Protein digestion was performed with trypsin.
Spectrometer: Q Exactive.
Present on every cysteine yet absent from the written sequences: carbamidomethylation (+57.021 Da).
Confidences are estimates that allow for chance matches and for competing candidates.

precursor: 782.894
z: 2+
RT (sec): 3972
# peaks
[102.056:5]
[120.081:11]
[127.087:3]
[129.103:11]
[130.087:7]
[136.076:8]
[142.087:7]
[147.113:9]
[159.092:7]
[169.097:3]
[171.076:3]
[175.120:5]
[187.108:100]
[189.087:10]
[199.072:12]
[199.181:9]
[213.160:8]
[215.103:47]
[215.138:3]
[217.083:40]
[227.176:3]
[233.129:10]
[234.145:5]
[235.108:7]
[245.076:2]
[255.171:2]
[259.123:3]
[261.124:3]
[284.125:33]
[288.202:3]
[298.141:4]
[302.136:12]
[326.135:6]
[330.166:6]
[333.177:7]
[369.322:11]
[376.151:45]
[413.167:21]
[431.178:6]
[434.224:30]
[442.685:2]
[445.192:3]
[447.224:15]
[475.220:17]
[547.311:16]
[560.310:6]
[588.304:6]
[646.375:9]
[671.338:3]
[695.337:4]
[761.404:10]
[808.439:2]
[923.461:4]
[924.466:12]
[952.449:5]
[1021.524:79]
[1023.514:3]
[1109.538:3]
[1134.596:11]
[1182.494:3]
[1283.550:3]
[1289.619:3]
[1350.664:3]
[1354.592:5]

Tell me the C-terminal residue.
Lysine (K)

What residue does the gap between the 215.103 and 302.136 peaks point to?
Peak-to-peak difference 87.033; matches serine (S), residue mass 87.032.

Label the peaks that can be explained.
  147.113 y1 +K
  333.177 y3 +GE
  434.224 y4 +T
  547.311 y5 +L
  646.375 y6 +V
  761.404 y7 +D
  924.466 y8 +Y
  1021.524 y9 +P
  1134.596 y10 +L
  1350.664 y12 +SE
  215.103 b2 +DV
  302.136 b3 +S
  431.178 b4 +E
  1289.619 b12
  129.103 y1-H2O
  130.087 y1-NH3
  284.125 b3-H2O
  413.167 b4-H2O
  187.108 a2
  189.087 SE-CO internal
  199.072 SE-H2O internal
  215.138 LT internal
  217.083 SE internal
  233.129 PY-CO internal
  261.124 PY internal
  330.166 SEL internal
  376.151 PYD internal
  475.220 PYDV internal
  588.304 PYDVL internal
  102.056 immonium E
  136.076 immonium Y

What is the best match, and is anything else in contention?
DVSELPYDVLTGEK
Confidence: 99%
Alternatives: none
Probable co-eluting peptide: LVATDDAWYDELR (2+), giving y1 175.120, b2 213.160, y2 288.202, y5 695.337, y7 952.449, y10 1283.550, y11 1354.592